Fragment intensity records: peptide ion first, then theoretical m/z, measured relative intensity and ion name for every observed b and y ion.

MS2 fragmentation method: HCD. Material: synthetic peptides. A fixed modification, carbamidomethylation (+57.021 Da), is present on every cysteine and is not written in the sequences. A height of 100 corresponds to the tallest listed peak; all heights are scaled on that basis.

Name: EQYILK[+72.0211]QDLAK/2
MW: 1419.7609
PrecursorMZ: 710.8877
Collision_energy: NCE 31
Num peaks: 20
147.113 22 y1
218.150 21 y2
258.108 82 b2
331.234 14 y3
387.721 1 y6^2
421.172 26 b3
446.261 18 y4
500.806 1 y8^2
534.256 9 b4
574.320 40 y5
582.337 2 y9^2
602.316 1 b9^2
647.340 2 b5
774.436 77 y6
887.520 100 y7
975.515 1 b7
1000.604 40 y8
1090.542 1 b8
1163.667 40 y9
1203.626 1 b9

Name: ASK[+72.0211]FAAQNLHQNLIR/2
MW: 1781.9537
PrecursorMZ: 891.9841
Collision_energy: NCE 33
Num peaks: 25
175.119 48 y1
288.203 18 y2
359.193 38 b3
401.287 13 y3
506.261 19 b4
515.330 26 y4
577.298 13 b5
603.839 11 y10^2
639.357 14 y11^2
643.389 38 y5
648.335 6 b6
712.891 21 y12^2
780.448 78 y6
812.950 13 y13^2
856.466 6 y14^2
893.532 27 y7
1003.521 5 b9
1007.574 71 y8
1135.633 67 y9
1140.580 7 b10
1206.670 100 y10
1268.638 6 b11
1277.707 100 y11
1424.776 62 y12
1608.849 4 b14

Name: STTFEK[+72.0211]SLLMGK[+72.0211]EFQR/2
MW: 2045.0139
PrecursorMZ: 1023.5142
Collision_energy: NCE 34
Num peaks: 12
175.119 54 y1
189.087 7 b2
303.178 13 y2
450.246 32 y3
579.289 31 y4
779.405 10 y5
836.426 98 y6
967.467 100 y7
1080.551 84 y8
1193.635 38 y9
1280.667 64 y10
1480.783 21 y11

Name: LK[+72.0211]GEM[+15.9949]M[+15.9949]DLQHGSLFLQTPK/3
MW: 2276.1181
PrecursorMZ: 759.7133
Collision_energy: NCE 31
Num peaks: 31
147.113 34 y1
244.166 100 y2
314.207 70 b2
324.157 3 b5^2
345.213 29 y3
371.229 30 b3
397.675 1 b6^2
473.272 10 y4
500.271 14 b4
564.314 16 y10^2
586.356 5 y5
628.343 2 y11^2
672.800 2 b11^2
733.424 10 y6
742.399 44 y13^2
815.917 3 y14^2
846.392 4 b14^2
846.508 6 y7
889.434 2 y15^2
909.369 1 b7
933.540 7 y8
982.466 57 y17^2
990.562 35 y9
1017.487 2 b17^2
1082.524 8 y18^2
1127.621 17 y10
1150.512 1 b9
1255.679 4 y11
1368.763 3 y12
1431.624 1 b12
1544.708 1 b13

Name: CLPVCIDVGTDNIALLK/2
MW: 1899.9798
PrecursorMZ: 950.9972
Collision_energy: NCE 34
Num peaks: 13
147.113 62 y1
260.197 34 y2
274.122 100 b2
371.175 46 b3
373.281 31 y3
444.318 64 y4
470.243 19 b4
671.445 29 y6
944.541 82 y9
1043.609 50 y10
1158.636 67 y11
1271.721 17 y12
1431.751 47 y13

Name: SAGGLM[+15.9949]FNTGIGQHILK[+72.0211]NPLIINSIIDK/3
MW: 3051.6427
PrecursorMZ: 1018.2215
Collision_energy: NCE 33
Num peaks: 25
147.113 24 y1
159.076 16 b2
216.098 8 b3
262.140 38 y2
273.119 37 b4
375.224 42 y3
386.203 24 b5
488.308 15 y4
575.340 25 y5
620.369 8 y11^2
689.383 50 y6
794.350 8 b8
802.467 72 y7
915.551 31 y8
994.581 14 y17^2
1028.635 11 y9
1079.633 14 y19^2
1125.688 100 y10
1130.157 20 y20^2
1187.179 20 y21^2
1239.731 40 y11
1260.713 26 y22^2
1334.231 11 y23^2
1439.847 30 y12
1552.931 40 y13

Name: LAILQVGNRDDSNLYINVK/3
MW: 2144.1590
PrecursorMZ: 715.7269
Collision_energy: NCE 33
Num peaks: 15
147.113 42 y1
185.128 100 b2
246.181 17 y2
298.213 42 b3
360.224 36 y3
375.231 11 y6^2
473.308 19 y4
636.372 14 y5
754.379 35 y13^2
803.913 35 y14^2
867.942 41 y15^2
924.484 51 y16^2
950.531 11 y8
981.026 18 y17^2
1195.643 16 b11

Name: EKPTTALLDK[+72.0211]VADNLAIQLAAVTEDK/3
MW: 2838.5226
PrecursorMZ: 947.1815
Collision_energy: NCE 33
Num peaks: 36
147.113 17 y1
258.145 15 b2
262.140 45 y2
355.198 4 b3
367.190 15 y7^2
391.182 16 y3
456.245 3 b4
492.230 100 y4
557.293 4 b5
585.324 7 b10^2
591.298 43 y5
628.330 6 b6
634.858 6 b11^2
662.336 70 y6
670.377 5 b12^2
733.373 84 y7
741.414 15 b7
784.912 5 b14^2
841.454 9 b15^2
846.457 69 y8
854.498 14 b8
969.525 23 b9
974.515 73 y9
1087.599 92 y10
1089.604 12 b20^2
1158.636 93 y11
1169.641 23 b10
1268.710 15 b11
1271.721 12 y12
1339.747 5 b12
1385.763 10 y13
1454.774 8 b13
1500.790 11 y14
1568.817 7 b14
1571.828 12 y15
1681.901 4 b15

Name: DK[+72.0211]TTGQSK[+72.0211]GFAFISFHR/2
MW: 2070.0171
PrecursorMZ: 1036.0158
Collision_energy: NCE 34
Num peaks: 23
175.119 46 y1
312.178 22 y2
316.150 43 b2
417.198 31 b3
459.246 15 y3
546.278 56 y4
575.267 3 b5
659.362 24 y5
703.326 3 b6
790.358 4 b7
806.431 29 y6
827.920 3 y14^2
877.468 36 y7
1024.536 22 y8
1081.558 100 y9
1194.564 3 b10
1281.674 36 y10
1368.706 77 y11
1412.669 3 b12
1496.765 16 y12
1553.786 43 y13
1654.834 23 y14
1755.881 15 y15

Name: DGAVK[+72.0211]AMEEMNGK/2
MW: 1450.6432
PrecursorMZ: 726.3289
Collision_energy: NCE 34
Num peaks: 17
147.113 11 y1
173.056 48 b2
204.134 10 y2
244.093 100 b3
318.177 25 y3
343.161 13 b4
449.218 19 y4
543.277 7 b5
555.252 6 y9^2
578.260 19 y5
604.786 3 y10^2
614.314 3 b6
707.303 15 y6
838.343 35 y7
909.380 68 y8
1109.497 43 y9
1208.565 8 y10

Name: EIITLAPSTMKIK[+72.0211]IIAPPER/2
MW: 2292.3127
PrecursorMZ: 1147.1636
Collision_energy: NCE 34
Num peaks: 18
175.119 15 y1
243.134 14 b2
401.214 4 y3
498.267 100 y4
569.304 41 y5
682.388 20 y6
795.472 22 y7
826.974 8 y14^2
863.015 2 b15^2
995.586 28 b18^2
995.588 28 y8
1108.672 20 y9
1236.767 6 y10
1367.808 4 y11
1468.856 2 y12
1555.888 2 y13
1652.940 54 y14
1723.978 16 y15

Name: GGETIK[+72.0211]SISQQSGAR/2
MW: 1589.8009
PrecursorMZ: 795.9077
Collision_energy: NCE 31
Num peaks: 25
115.050 8 b2
175.119 8 y1
244.093 14 b3
246.156 3 y2
303.178 9 y3
345.140 26 b4
373.190 2 b7^2
390.210 13 y4
458.225 11 b5
518.268 15 y5
567.299 5 y10^2
623.841 1 y11^2
646.327 16 y6
658.341 4 b6
673.333 1 b13^2
674.365 1 y12^2
733.359 64 y7
745.373 1 b7
846.443 26 y8
858.457 1 b8
933.475 100 y9
945.489 1 b9
1133.591 73 y10
1246.675 10 y11
1347.723 2 y12

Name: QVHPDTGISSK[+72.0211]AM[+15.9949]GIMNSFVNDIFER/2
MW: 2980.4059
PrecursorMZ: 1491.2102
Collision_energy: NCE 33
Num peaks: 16
175.119 20 y1
304.162 8 y2
365.193 100 b3
451.230 13 y3
564.314 55 y4
577.273 10 b5
678.321 6 b6
679.341 8 y5
793.384 18 y6
892.452 14 y7
1039.521 18 y8
1126.553 10 y9
1240.596 13 y10
1293.643 8 b12
1309.117 7 y23^2
1377.647 15 y24^2

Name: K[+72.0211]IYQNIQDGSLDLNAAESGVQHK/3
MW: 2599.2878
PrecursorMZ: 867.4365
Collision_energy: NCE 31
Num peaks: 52
147.113 36 y1
284.172 34 y2
303.168 4 b4^2
314.207 100 b2
328.180 7 y6^2
392.701 4 y7^2
412.230 28 y3
416.732 15 b6^2
428.220 12 y8^2
463.738 8 y9^2
477.271 43 b3
480.761 8 b7^2
511.299 4 y4
520.760 4 y10^2
566.785 5 b9^2
568.320 40 y5
577.302 8 y11^2
605.329 25 b4
610.301 8 b10^2
634.815 8 y12^2
655.352 59 y6
691.357 12 y13^2
719.372 50 b5
734.873 9 y14^2
763.384 8 y15^2
784.395 46 y7
820.897 12 y16^2
832.456 54 b6
855.432 78 y8
873.439 4 b15^2
884.927 7 y17^2
926.469 70 y9
941.469 8 y18^2
960.515 11 b7
973.479 1 b17^2
998.490 15 y19^2
1040.512 65 y10
1045.505 3 b19^2
1062.519 2 y20^2
1075.542 8 b8
1132.563 5 b9
1144.051 17 y21^2
1153.596 31 y11
1219.595 6 b10
1268.623 47 y12
1381.707 26 y13
1447.706 13 b12
1468.739 1 y14
1525.760 23 y15
1640.787 12 y16
1768.846 4 y17
1881.930 1 y18